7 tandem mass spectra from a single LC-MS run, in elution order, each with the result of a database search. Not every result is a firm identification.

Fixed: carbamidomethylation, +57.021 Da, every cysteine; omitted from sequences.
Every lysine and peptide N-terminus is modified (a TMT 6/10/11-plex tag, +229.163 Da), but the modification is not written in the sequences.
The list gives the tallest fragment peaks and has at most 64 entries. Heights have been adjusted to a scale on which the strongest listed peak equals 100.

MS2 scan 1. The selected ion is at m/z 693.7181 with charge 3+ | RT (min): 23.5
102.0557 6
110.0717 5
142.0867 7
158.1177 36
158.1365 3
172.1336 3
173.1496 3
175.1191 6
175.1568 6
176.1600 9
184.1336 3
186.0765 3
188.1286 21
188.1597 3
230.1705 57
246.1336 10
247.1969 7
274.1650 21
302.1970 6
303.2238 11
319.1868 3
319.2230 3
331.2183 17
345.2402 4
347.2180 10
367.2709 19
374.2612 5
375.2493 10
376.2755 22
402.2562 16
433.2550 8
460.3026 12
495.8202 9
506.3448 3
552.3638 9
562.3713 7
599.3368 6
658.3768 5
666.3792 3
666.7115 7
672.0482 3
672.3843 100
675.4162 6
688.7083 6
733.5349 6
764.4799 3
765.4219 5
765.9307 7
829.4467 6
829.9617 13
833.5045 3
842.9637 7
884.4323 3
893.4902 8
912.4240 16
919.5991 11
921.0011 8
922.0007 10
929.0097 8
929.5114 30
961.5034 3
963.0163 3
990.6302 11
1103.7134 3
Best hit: TAM[+15.9949]D[-18.0106]NSEIAGEKK [70%]; or TAM[+15.9949]DNS[-18.0106]EIAGEKK [15%]; or anything else [15%]
Localization is not certain.
Observed mass: 2078.132 Da
Peaks accounted for (first sequence):
672.3843	prec-CH4SO^3
230.1705	tag ion
376.2755	y1
367.2709	y2^2
331.2183	b1
912.4240	b7-CH4SO
402.2562	b2
460.3026	y4^2
919.5991	y4
990.6302	y5
303.2238	a1
552.3638	y6^2
495.8202	y5^2
765.9307	y10^2
102.0557	imm E
733.5349	y2
374.2612	a2
1103.7134	y6

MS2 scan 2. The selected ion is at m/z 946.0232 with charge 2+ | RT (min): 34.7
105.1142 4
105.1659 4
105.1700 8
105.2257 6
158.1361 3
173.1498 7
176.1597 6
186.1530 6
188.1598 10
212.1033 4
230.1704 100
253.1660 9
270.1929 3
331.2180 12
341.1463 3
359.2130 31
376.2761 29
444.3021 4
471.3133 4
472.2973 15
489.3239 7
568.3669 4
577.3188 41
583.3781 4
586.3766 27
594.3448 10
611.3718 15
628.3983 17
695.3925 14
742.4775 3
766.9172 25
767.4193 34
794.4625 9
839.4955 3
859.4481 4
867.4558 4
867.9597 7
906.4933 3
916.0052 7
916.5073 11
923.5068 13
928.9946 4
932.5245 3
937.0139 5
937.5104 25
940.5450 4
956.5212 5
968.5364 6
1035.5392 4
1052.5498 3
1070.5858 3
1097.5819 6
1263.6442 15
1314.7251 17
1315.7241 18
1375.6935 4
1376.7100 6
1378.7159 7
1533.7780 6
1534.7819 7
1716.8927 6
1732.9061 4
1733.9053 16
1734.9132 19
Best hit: ELRPNEEVTW[+31.9898]K [90%]
Theoretical neutral mass: 1890.0253 Da
Bond coverage: 9 of 10
Observed mass: 1890.032 Da
Peaks accounted for:
230.1704	tag ion
577.3188	y2-NH3
767.4193	y10^2+i
359.2130	b1
376.2761	y1
937.5104	prec-NH3^2
766.9172	y10^2
628.3983	b3
611.3718	b3-NH3
1263.6442	y8
472.2973	b2
695.3925	y3
923.5068	y5
331.2180	a1
594.3448	y2
794.4625	y4
1097.5819	b7
968.5364	b6
937.0139	prec-H2O^2
940.5450	a6
444.3021	a2
212.1033	internal PN
270.1929	internal LR
341.1463	internal PNE
1052.5498	y6
839.4955	b5

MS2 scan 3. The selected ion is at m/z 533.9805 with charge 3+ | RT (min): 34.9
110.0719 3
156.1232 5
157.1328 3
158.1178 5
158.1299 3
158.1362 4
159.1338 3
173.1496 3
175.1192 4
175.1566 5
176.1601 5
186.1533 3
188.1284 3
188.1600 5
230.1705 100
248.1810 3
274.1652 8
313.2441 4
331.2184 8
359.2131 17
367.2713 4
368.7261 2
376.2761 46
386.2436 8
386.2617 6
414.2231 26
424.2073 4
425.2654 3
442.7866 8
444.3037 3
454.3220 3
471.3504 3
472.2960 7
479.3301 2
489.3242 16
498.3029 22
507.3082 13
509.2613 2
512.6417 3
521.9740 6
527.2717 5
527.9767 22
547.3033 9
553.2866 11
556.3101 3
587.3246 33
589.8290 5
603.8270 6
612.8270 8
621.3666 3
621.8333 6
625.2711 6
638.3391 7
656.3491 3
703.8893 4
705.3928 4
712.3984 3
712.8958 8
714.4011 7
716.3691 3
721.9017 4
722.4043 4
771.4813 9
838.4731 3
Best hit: unknown
Observed mass: 1598.920 Da

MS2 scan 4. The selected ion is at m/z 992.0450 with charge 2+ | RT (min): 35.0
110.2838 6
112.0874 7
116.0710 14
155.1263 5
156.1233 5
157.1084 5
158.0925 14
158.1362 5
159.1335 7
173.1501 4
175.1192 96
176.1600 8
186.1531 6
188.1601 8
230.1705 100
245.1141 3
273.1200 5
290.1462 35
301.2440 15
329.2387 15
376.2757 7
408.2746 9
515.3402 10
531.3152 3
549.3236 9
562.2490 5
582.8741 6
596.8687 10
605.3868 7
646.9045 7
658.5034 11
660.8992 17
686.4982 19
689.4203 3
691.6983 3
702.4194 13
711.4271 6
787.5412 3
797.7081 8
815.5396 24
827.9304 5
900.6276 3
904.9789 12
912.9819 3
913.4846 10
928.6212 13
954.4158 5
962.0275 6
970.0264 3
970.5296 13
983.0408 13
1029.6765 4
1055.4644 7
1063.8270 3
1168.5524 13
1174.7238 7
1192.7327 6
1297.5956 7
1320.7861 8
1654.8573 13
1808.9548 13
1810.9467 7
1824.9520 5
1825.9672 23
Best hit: VKELTYQTE[+14.0157]EDR [45%]; or VKELTYQTEE[+14.0157]DR [45%]
Localization is not certain.
Observed mass: 1982.075 Da
Peaks accounted for (first sequence):
230.1705	tag ion
175.1192	y1
290.1462	y2
815.5396	b3
686.4982	b2
660.8992	b7^2
301.2440	a1
329.2387	b1
158.0925	y1-NH3
702.4194	b8-H2O^2
983.0408	prec-H2O^2
1168.5524	y9
1808.9548	b11
1654.8573	y11
928.6212	b4
904.9789	b11^2
658.5034	a2
596.8687	b6^2
1320.7861	b7
1055.4644	y8
1297.5956	y10
112.0874	imm R-NH3
1174.7238	b6-H2O
711.4271	b8^2
1192.7327	b6
157.1084	y1-H2O
954.4158	y7
827.9304	y11^2
562.2490	y4
273.1200	y2-NH3
1029.6765	b5
787.5412	a3
900.6276	a4
245.1141	internal TE[+14.0157]

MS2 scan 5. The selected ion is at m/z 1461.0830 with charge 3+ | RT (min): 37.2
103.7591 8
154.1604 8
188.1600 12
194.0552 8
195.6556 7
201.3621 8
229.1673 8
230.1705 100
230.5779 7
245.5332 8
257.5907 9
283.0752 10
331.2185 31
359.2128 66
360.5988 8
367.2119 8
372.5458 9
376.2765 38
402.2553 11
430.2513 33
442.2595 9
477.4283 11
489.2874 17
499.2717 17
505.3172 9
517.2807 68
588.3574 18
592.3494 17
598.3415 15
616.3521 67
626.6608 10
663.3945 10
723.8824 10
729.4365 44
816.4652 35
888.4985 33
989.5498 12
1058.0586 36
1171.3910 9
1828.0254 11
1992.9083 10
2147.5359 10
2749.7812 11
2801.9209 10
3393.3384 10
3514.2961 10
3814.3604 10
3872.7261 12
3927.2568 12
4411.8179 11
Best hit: EASVLSPTATSSGKDSHISPVSDACSTGTTTPQASEK with an M+2 precursor [90%]
Theoretical neutral mass: 4378.2055 Da
Bond coverage: 12 of 36
Observed mass: 4380.227 Da (M+2 peak)
Peaks accounted for:
230.1705	tag ion
517.2807	b3
616.3521	b4
359.2128	b1
729.4365	b5
376.2765	y1
816.4652	b6
888.4985	y6
430.2513	b2
331.2185	a1
588.3574	a4
592.3494	y3
499.2717	b3-H2O
489.2874	a3
598.3415	b4-H2O
989.5498	y7
402.2553	a2
663.3945	y4
505.3172	y2

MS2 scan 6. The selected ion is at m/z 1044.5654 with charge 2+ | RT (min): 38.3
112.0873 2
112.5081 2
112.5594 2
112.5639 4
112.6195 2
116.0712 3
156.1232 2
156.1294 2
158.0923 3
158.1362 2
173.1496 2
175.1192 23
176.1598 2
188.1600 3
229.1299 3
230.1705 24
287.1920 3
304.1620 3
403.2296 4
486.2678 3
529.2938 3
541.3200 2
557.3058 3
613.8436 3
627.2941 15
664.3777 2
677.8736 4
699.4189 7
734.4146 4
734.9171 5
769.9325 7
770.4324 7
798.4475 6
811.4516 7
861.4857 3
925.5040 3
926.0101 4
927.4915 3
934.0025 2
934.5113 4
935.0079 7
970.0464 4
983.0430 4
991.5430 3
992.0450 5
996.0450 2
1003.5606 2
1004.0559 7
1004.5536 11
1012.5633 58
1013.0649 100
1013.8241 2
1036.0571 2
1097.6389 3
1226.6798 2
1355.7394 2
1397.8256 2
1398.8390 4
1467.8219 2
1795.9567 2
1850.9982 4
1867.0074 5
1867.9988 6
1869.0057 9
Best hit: GQD[-18.0106]DLKEQLAM[+15.9949]VER [45%]; or GQDD[-18.0106]LKEQLAM[+15.9949]VER [45%]
Localization is not certain.
Observed mass: 2087.116 Da
Peaks accounted for (first sequence):
1013.0649	prec-CH4SO^2+i
1012.5633	prec-CH4SO^2
230.1705	tag ion
175.1192	y1
627.2941	b4
770.4324	b10^2+i
769.9325	b10^2
798.4475	y7-CH4SO
734.9171	b9^2+i
677.8736	b8^2
403.2296	y3
734.4146	b9^2
557.3058	y5-CH4SO
1097.6389	b6
304.1620	y2
486.2678	y4-CH4SO
158.0923	y1-NH3
287.1920	b1
613.8436	b7^2
927.4915	y8-CH4SO
1226.6798	b7
1397.8256	y10-CH4SO
112.0873	imm R-NH3
1467.8219	b9
1036.0571	prec-NH3^2

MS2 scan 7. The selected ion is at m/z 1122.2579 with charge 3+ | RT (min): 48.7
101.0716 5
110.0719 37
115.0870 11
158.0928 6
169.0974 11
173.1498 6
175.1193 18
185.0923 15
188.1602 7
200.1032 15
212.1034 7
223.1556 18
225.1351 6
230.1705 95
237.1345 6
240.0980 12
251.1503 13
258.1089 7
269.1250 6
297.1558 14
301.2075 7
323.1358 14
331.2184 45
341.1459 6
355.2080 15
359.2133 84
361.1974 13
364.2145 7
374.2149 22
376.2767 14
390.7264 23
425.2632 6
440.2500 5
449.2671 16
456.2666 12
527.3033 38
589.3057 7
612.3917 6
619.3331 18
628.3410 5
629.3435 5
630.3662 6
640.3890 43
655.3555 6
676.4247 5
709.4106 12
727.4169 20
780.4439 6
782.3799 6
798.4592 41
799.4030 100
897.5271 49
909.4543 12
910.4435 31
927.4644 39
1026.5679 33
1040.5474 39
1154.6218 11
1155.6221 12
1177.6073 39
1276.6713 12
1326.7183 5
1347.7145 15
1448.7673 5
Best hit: EPAISAVEQTAQ[+0.9840]RTTTTAVHIQPAQEQAR with an M+2 precursor [75%]; or EPAISAVEQTAQRTTTTAVHIQPAQEQAR with an M+3 precursor [10%]; or anything else [15%]
A deamidated peptide is hard to tell from a heavier isotope of the unmodified one.
Observed mass: 3363.752 Da (M+2 peak)
Peaks accounted for (first sequence):
799.4030	y7
230.1705	tag ion
359.2133	b1
897.5271	b7
331.2184	a1
640.3890	b4
798.4592	b6
1040.5474	y9
927.4644	y8
1177.6073	y10
527.3033	b3
110.0719	imm H
1026.5679	b8
910.4435	y8-NH3
374.2149	y3
727.4169	b5
175.1193	y1
223.1556	internal HI-CO
1347.7145	y12
200.1032	internal AQ
297.1558	internal QPA
251.1503	internal HI
456.2666	b2
709.4106	b5-H2O
240.0980	internal EQ-H2O
909.4543	y8-H2O
1276.6713	y11
1155.6221	b9+i
1154.6218	b9
169.0974	internal PA
589.3057	y10^2
258.1089	internal EQ
780.4439	b6-H2O
237.1345	internal VH
612.3917	a4
158.0928	y1-NH3
782.3799	y7-NH3
101.0716	imm Q
1448.7673	y13
440.2500	internal PAISA
1326.7183	b11

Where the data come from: The sample originates from Mus musculus. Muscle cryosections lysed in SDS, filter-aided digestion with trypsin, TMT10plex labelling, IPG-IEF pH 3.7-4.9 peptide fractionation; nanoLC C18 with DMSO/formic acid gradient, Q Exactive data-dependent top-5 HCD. Sample conditions: strain: C57BL/6 background; material: tibialis anterior muscle; health: mixed: healthy and Duchenne muscular dystrophy models; time: 16 weeks of age; multiplexed genotypes: wild type, mdx, mdx52 (3 mice each); fraction: IEF fraction 62. For digestion, trypsin was used. The fragmentation method was HCD, and the measurements were made on Q Exactive.